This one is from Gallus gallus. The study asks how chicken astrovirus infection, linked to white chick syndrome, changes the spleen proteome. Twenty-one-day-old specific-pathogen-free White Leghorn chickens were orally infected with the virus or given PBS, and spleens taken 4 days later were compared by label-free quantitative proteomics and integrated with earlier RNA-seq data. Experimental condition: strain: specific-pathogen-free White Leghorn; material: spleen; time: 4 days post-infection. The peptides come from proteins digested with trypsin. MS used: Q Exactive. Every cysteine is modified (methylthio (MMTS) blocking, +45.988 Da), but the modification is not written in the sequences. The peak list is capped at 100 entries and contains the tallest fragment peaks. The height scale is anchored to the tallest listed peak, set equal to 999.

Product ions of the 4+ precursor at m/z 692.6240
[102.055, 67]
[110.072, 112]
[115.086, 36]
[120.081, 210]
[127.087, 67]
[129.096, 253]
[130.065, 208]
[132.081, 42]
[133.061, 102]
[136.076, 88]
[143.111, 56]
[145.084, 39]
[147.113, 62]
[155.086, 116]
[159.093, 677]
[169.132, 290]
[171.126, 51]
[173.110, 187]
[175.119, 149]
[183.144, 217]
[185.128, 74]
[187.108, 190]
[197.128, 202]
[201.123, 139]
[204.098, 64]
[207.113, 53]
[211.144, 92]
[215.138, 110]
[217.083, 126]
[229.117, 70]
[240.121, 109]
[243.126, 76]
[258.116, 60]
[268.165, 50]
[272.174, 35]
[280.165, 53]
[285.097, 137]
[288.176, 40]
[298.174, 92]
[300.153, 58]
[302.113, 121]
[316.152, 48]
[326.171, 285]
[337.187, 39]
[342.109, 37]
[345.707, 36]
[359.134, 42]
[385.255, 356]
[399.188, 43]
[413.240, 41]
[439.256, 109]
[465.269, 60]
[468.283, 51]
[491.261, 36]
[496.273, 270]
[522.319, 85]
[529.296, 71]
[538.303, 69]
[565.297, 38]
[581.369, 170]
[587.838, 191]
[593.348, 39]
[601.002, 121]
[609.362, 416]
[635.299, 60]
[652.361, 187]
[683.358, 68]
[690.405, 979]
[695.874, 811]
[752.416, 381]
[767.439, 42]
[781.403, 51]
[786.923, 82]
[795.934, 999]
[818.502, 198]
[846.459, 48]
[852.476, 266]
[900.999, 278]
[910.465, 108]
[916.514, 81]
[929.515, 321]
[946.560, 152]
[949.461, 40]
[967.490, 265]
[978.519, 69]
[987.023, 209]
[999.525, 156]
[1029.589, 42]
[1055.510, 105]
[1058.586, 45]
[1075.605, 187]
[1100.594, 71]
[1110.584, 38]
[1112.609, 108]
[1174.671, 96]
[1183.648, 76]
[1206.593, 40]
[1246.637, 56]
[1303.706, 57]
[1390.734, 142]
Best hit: PVELGLWDGPLSLSEVEQKPAHPLR
Conf.: 99%
Not ruled out: nothing close
Modified residues: none; Chemical formula: C126H199N33O37; Error: -1.3 ppm; Source protein: Phosphatidylethanolamine-binding protein 1 (PEBP1, A0A8V0ZTA5); Protein positions: 2-26; Order not fixed by the main ion series: P1-V2, P23-L24
Peak annotations:
mz,ion
102.055,immonium E
110.072,immonium H
159.093,immonium W
169.132,a(2)
175.119,y(1)
197.128,b(2)
201.123,int LS
211.144,int PL
217.083,int SE
229.117,int VE
268.165,int GPL
298.174,a(3)
300.153,int ELG
302.113,int WD
316.152,int SEV
326.171,b(3)
337.187,y(6)-NH3++
345.707,y(6)++
359.134,int WDG
385.255,y(3)
413.240,int ELGL
439.256,b(4)
465.269,y(8)-NH3++
468.283,a(5)
496.273,b(5)
522.319,y(4)
529.296,y(9)-H2O++
538.303,y(9)++
581.369,a(6)
587.838,y(10)++
593.348,y(5)
601.002,y(16)+++
609.362,b(6)
652.361,y(11)++
690.405,y(6)
695.874,y(12)++
752.416,y(13)++
786.923,y(14)-H2O++
795.934,y(14)++
818.502,y(7)
852.476,y(15)++
900.999,y(16)++
910.465,b(8)
929.515,y(17)++
946.560,y(8)
967.490,b(9)
978.519,y(18)-NH3++
987.023,y(18)++
1058.586,y(9)-NH3
1075.605,y(9)
1174.671,y(10)
1246.637,b(12)-H2O
1303.706,y(11)
1390.734,y(12)